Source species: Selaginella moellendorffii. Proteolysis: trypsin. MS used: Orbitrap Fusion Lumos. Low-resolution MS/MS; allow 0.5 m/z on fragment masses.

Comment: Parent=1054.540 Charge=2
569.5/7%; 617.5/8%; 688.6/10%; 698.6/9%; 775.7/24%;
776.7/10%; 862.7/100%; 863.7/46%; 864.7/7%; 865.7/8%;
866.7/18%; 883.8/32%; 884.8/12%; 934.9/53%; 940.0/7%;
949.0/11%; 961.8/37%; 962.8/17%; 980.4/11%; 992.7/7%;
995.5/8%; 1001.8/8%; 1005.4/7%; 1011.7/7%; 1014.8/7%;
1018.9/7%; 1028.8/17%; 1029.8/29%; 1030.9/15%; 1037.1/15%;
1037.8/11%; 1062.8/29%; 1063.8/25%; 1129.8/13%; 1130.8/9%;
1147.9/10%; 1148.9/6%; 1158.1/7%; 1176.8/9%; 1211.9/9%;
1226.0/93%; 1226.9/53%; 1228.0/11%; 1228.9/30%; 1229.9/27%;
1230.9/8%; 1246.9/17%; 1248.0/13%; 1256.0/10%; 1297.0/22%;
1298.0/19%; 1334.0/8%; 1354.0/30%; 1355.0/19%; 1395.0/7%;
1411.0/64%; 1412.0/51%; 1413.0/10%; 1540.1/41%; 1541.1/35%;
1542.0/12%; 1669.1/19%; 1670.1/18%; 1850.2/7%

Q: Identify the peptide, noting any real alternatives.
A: VLNLEEGGAYTVSSADEILK 99%

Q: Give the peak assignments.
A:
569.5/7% b5; 617.5/8% y5; 688.6/10% y6; 698.6/9% b6; 775.7/24% y7;
776.7/10% y7 13C; 862.7/100% y8; 863.7/46% y8 13C; 864.7/7% ?; 865.7/8% b9-H2O;
866.7/18% b9-NH3; 883.8/32% b9; 884.8/12% b9 13C; 934.9/53% ?; 940.0/7% ?;
949.0/11% ?; 961.8/37% y9; 962.8/17% y9 13C; 980.4/11% ?; 992.7/7% ?;
995.5/8% ?; 1001.8/8% ?; 1005.4/7% y19^2; 1011.7/7% ?; 1014.8/7% ?;
1018.9/7% a10; 1028.8/17% b10-H2O; 1029.8/29% b10-NH3; 1030.9/15% b10-NH3 13C; 1037.1/15% ?;
1037.8/11% ?; 1062.8/29% y10; 1063.8/25% ?; 1129.8/13% b11-H2O; 1130.8/9% ?;
1147.9/10% b11; 1148.9/6% b11 13C; 1158.1/7% ?; 1176.8/9% ?; 1211.9/9% ?;
1226.0/93% y11; 1226.9/53% y11 13C; 1228.0/11% ?; 1228.9/30% b12-H2O; 1229.9/27% ?;
1230.9/8% ?; 1246.9/17% b12; 1248.0/13% b12 13C; 1256.0/10% ?; 1297.0/22% y12;
1298.0/19% y12 13C; 1334.0/8% b13; 1354.0/30% y13; 1355.0/19% y13 13C; 1395.0/7% ?;
1411.0/64% y14; 1412.0/51% y14 13C; 1413.0/10% ?; 1540.1/41% y15; 1541.1/35% y15 13C;
1542.0/12% ?; 1669.1/19% y16; 1670.1/18% y16 13C; 1850.2/7% ?

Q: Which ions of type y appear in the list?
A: y5, y6, y7, y8, y9, y10, y11, y12, y13, y14, y15, y16 and y19.

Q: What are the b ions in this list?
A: b5, b6, b9, b11, b12 and b13.

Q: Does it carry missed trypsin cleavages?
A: Count: 0.

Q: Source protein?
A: Glutaredoxin-dependent peroxiredoxin (SELMODRAFT_28066, D8R098), residues 140 to 159; it is shared, with other genes numbering 1.